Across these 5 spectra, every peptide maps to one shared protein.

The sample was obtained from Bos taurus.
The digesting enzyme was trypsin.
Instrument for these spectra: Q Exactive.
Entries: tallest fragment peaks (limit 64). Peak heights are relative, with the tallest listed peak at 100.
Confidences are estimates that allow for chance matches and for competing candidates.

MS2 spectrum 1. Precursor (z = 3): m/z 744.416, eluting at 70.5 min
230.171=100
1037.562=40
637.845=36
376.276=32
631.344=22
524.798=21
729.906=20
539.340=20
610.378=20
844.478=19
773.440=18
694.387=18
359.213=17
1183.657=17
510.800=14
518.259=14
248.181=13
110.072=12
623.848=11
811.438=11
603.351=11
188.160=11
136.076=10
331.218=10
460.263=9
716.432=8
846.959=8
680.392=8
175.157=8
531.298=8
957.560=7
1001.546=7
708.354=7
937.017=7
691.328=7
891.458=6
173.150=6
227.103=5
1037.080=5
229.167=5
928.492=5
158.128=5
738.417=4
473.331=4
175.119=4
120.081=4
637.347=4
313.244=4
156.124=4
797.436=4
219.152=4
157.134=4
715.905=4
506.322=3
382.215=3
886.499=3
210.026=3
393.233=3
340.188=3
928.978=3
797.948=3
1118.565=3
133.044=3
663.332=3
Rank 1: (tmt)-ETAC(cam)K(tmt)PEIAYAYK(tmt) (prob. 99%)
Annotation:
- immonium C(cam), 133.044
- immonium Y, 136.076
- internal PE, 227.103
- whole tag, 230.171
- a1, 331.218
- internal PEI, 340.188
- b1, 359.213
- y1, 376.276
- b2, 460.263
- b5++, 524.798
- b3, 531.298
- y2, 539.340
- y3, 610.378
- b7++, 637.845
- a4, 663.332
- b4, 691.328
- b8++, 694.387
- b9++, 729.906
- prec-H2O+++, 738.417
- y4, 773.440
- b10++, 811.438
- y5, 844.478
- b11++, 846.959
- y11++, 886.499
- b12++, 928.492
- y12++, 937.017
- y6, 957.560
- y8, 1183.657

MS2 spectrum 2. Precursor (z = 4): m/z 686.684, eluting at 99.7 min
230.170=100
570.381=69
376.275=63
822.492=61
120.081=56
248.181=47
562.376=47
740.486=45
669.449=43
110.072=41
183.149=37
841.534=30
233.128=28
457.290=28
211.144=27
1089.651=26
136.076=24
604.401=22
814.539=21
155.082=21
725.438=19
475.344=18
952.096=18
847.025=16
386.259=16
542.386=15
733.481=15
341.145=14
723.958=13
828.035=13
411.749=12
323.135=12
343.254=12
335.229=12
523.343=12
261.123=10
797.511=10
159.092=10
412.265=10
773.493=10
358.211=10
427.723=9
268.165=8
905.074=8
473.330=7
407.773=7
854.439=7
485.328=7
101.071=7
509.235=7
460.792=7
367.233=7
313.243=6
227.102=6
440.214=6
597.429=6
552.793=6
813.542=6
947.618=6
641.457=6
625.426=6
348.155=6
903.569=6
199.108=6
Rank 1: (tmt)-LNLVATPLFVK(tmt)PGIPYSVK(tmt) (prob. 99%)
Annotation:
- immonium F, 120.081
- immonium Y, 136.076
- internal PG, 155.082
- internal PL-CO, 183.149
- internal TP, 199.108
- internal PL, 211.144
- whole tag, 230.170
- internal PY-CO, 233.128
- internal PY, 261.123
- internal PGI, 268.165
- b1, 343.254
- internal PYS, 348.155
- internal PLF, 358.211
- y1, 376.275
- y5++, 411.749
- y2, 475.344
- a3, 542.386
- y3, 562.376
- b3, 570.381
- internal FVK(tmt), 604.401
- internal K(tmt)PGI, 625.426
- a4, 641.457
- b4, 669.449
- y9++, 723.958
- y4, 725.438
- b5, 740.486
- y10++, 773.493
- a6, 813.542
- internal PLFVK(tmt), 814.539
- y5, 822.492
- b11++, 828.035
- b6, 841.534
- y11++, 847.025
- y12++, 903.569
- b13++, 905.074
- y13++, 952.096
- y8, 1089.651

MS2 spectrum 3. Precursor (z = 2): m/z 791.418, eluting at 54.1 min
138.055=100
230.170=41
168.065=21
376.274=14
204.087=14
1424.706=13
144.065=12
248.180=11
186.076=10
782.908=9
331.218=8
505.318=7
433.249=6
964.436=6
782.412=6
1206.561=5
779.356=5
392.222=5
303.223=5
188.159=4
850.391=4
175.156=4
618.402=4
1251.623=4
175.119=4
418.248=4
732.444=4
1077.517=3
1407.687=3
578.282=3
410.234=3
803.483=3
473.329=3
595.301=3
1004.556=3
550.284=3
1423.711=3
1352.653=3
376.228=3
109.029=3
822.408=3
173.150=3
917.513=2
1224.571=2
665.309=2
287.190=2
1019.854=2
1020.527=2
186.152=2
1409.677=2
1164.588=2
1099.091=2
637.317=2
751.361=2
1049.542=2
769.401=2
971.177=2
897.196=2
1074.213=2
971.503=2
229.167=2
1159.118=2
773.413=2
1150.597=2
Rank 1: (tmt)-TSC(cam)SNANLEK(tmt) (prob. 99%)
Annotation:
- whole tag, 230.170
- a1, 303.223
- b1, 331.218
- y1, 376.274
- b2, 418.248
- y2, 505.318
- a3, 550.284
- b3, 578.282
- y3, 618.402
- a4, 637.317
- b4, 665.309
- y4, 732.444
- a5, 751.361
- b5, 779.356
- prec-H2O++, 782.412
- prec-NH3++, 782.908
- y5, 803.483
- b6, 850.391
- b7, 964.436
- y7, 1004.556
- b8, 1077.517
- y8, 1164.588
- b9, 1206.561
- y9, 1251.623

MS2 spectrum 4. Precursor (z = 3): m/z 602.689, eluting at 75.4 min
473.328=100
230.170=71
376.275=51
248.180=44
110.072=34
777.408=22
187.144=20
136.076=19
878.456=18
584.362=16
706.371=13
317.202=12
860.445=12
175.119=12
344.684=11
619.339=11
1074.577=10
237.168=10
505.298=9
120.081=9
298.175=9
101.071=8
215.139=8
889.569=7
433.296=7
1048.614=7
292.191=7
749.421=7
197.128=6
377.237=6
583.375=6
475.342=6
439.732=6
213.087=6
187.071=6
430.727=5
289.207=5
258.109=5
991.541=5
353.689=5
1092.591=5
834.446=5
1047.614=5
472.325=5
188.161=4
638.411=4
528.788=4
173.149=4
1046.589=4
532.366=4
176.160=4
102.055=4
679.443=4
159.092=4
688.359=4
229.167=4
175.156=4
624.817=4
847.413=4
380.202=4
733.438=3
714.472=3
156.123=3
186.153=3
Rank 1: (tmt)-FQNSATLTIQPK(tmt) (prob. 99%)
Annotation:
- immonium Q, 101.071
- immonium F, 120.081
- internal TL-CO, 187.144
- internal TL-H2O, 197.128
- internal TL, 215.139
- whole tag, 230.170
- y2++, 237.168
- y1, 376.275
- b1, 377.237
- y2, 473.328
- b2, 505.298
- y3-H2O, 583.375
- y3-NH3, 584.362
- b3, 619.339
- b4-H2O, 688.359
- b4, 706.371
- y4, 714.472
- b5, 777.408
- b6-H2O, 860.445
- b6, 878.456
- b7, 991.541
- b8-H2O, 1074.577
- b8, 1092.591

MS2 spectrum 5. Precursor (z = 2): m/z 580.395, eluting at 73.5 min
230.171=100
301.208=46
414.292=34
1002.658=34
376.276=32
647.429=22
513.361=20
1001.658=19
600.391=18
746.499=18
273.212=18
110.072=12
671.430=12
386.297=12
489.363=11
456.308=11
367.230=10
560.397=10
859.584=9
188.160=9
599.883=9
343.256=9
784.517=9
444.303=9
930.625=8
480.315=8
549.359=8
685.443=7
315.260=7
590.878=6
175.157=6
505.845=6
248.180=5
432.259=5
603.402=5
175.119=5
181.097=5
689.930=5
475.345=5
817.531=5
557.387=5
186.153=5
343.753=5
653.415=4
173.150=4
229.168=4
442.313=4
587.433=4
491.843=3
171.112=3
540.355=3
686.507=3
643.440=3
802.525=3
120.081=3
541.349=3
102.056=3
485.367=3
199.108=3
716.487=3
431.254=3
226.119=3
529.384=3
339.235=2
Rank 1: (tmt)-AIVSALK(tmt) (prob. 99%)
Annotation:
- whole tag, 230.171
- a1, 273.212
- b1, 301.208
- y1, 376.276
- a2, 386.297
- b2, 414.292
- a3, 485.367
- y2, 489.363
- b3, 513.361
- y3, 560.397
- b4, 600.391
- a5, 643.440
- y4, 647.429
- b5-H2O, 653.415
- b5, 671.430
- y5, 746.499
- b6, 784.517
- y6, 859.584

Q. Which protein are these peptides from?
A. Complement component 5 (C5, A0A0F6QMJ3).